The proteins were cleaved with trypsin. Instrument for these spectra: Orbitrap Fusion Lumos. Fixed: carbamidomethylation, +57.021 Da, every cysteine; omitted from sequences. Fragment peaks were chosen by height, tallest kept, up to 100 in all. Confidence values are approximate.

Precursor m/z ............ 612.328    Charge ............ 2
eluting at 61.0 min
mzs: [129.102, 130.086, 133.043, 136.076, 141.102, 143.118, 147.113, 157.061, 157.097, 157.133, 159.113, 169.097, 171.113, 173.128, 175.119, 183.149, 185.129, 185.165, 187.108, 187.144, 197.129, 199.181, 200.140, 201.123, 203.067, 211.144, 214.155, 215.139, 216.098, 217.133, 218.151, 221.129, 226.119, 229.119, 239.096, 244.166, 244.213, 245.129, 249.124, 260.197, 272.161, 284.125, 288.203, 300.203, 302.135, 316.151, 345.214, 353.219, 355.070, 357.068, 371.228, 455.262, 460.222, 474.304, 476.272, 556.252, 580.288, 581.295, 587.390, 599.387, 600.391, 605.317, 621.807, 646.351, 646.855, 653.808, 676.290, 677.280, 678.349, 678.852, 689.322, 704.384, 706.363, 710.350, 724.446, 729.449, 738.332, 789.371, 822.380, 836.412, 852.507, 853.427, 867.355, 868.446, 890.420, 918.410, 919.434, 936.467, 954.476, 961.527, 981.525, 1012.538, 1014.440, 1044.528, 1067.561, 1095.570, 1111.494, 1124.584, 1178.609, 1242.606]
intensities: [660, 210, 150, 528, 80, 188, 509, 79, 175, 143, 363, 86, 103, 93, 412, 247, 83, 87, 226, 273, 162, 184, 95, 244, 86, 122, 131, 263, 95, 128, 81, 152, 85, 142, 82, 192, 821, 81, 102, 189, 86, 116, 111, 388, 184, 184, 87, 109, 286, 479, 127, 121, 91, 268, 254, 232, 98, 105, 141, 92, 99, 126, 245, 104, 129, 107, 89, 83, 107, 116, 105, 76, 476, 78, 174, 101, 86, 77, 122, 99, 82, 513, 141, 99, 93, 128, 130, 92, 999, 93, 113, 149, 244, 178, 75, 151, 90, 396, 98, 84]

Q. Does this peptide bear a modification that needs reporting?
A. Modifications to report: none.

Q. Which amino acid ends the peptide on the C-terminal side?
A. Lysine (K)

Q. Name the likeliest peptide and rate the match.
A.
  VGITFTESELK, probability 0.99

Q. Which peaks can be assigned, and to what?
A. y8 954.476; a2 129.102; y7 853.427; y1 147.113; y6 706.363; y10 1124.584; y4 476.272; y1-NH3 130.086; y2 260.197; b2 157.097; b4 371.228; y5 605.317; b4-H2O 353.219; y8-H2O 936.467; int GIT 272.161; y9 1067.561

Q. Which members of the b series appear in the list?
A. b2 and b4.

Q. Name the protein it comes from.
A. Protein kinase domain containing protein (EHI_074780, C4M9F2), residues 315 to 325.